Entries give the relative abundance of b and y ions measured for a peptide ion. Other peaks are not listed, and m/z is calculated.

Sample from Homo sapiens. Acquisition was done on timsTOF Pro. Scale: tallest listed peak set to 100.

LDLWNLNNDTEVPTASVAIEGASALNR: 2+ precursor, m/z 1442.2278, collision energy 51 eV
289.162 29 y2
342.202 53 b3
642.325 51 b5
688.374 23 y7
817.416 91 y8
1001.537 100 y10
1187.638 26 y12
1199.569 29 b10
1427.680 36 b12
1456.775 11 y15

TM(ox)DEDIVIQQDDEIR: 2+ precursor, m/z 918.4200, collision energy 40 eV
249.090 63 b2
288.203 77 y2
364.117 52 b3
417.246 63 y3
493.160 85 b4
532.273 9 y4
608.187 87 b5
647.299 29 y5
721.271 77 b6
775.358 74 y6
820.339 80 b7
903.417 100 y7
933.423 43 b8
1016.501 58 y8
1061.482 36 b9
1115.569 78 y9
1189.541 13 b10
1228.653 50 y10
1304.568 60 b11
1661.721 21 b14

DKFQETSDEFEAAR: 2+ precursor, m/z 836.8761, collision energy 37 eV
244.129 2 b2
246.156 3 y2
317.193 5 y3
391.198 16 b3
446.236 2 y4
519.256 6 b4
593.304 8 y5
648.299 10 b5
722.347 8 y6
749.346 5 b6
836.378 3 b7
837.374 100 y7
924.406 9 y8
951.405 3 b8
1025.453 4 y9
1080.448 1 b9
1154.496 6 y10
1227.516 3 b10
1282.555 3 y11
1356.559 2 b11
1427.596 1 b12
1429.623 2 y12
1498.633 1 b13

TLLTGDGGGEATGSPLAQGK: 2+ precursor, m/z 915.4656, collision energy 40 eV
204.134 35 y2
215.139 49 b2
328.223 49 b3
332.193 100 y3
403.230 81 y4
429.271 67 b4
486.292 56 b5
516.314 20 y5
601.319 38 b6
613.367 91 y6
658.341 16 b7
700.399 23 y7
715.362 22 b8
757.420 69 y8
772.384 8 b9
858.468 32 y9
901.426 47 b10
929.505 33 y10
972.463 19 b11
1058.548 24 y11
1073.511 22 b12
1115.569 7 y12
1130.532 8 b13
1172.591 35 y13
1217.564 8 b14
1229.612 19 y14
1344.639 7 y15
1401.661 35 y16
1502.708 31 y17

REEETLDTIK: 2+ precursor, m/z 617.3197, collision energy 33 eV
361.245 35 y3
476.271 25 y4
544.236 38 b4
589.356 36 y5
645.284 48 b5
690.403 17 y6
758.368 100 b6
819.446 41 y7
873.395 30 b7
974.443 50 b8
1087.527 6 b9

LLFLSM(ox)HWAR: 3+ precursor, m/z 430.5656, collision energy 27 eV
246.156 98 y2
285.151 59 y4^2
358.668 62 y5^2
374.244 8 b3
402.185 98 y6^2
432.235 76 y3
458.727 100 y7^2
532.261 55 y8^2
569.294 93 y4
716.330 49 y5
803.362 68 y6
916.446 43 y7

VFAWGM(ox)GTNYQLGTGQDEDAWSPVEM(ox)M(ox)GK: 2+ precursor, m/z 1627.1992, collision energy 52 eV
498.205 64 y4
561.282 76 b5
627.248 63 y5
708.317 82 b6
823.369 64 y7
910.401 100 y8
980.429 33 b9
1096.480 77 y9
1167.517 55 y10
1271.551 15 b11
1384.635 42 b12